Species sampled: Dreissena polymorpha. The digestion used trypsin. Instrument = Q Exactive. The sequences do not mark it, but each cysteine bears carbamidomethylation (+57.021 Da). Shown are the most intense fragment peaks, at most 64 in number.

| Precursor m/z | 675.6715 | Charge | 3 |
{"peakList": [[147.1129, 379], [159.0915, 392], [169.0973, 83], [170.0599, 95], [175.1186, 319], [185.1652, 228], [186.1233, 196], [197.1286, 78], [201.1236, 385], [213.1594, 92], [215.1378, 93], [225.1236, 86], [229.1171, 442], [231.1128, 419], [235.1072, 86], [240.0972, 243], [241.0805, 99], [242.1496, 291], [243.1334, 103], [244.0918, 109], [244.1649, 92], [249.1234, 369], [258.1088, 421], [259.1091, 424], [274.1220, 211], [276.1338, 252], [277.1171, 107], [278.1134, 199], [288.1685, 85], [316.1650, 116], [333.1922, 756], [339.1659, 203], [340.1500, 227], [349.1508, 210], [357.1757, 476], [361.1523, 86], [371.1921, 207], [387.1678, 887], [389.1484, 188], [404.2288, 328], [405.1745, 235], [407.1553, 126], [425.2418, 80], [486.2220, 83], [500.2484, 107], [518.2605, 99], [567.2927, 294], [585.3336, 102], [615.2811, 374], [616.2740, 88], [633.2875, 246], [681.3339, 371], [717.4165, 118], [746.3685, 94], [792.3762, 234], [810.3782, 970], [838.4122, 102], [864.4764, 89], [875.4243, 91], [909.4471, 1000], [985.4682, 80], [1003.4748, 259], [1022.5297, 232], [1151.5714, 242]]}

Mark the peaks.
- y1, 147.1129
- immonium W, 159.0915
- internal LV-28, 185.1652
- internal LD-28, 201.1236
- internal LV, 213.1594
- internal EL-28, 215.1378
- internal EL-18, 225.1236
- internal LD, 229.1171
- internal YA, 235.1072
- internal QE-18, 240.0972
- internal QL, 242.1496
- internal EL, 243.1334
- internal EN, 244.0918
- a2, 249.1234
- internal QE, 258.1088
- b2-18, 259.1091
- internal FQ, 276.1338
- b2, 277.1171
- internal NY, 278.1134
- y2-17, 316.1650
- y2, 333.1922
- internal NYA, 349.1508
- internal QLD, 357.1757
- internal LQE, 371.1921
- b3-18, 387.1678
- internal ENY-18, 389.1484
- y3, 404.2288
- b3, 405.1745
- internal ENY, 407.1553
- internal DLQE, 486.2220
- b4-18, 500.2484
- b4, 518.2605
- y4, 567.2927
- b5-18, 615.2811
- b5, 633.2875
- y5, 681.3339
- b6, 746.3685
- y6, 810.3782
- y7, 909.4471
- b8-18, 985.4682
- b8, 1003.4748
- y8, 1022.5297
- y9, 1151.5714

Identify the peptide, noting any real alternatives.
EFQLDLQELVENYAWK [99%]

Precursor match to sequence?
Computed m/z 675.6703, giving +1.8 ppm error.

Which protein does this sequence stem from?
Uncharacterized protein (DPMN_138111, A0A9D4JGZ5), residues 5 to 20.

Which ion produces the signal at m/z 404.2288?
You are looking at y3 at m/z 404.2288, which corresponds to the last 3 residues (AWK), charge 1+.

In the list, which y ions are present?
y1, y2, y3, y4, y5, y6, y7, y8 and y9.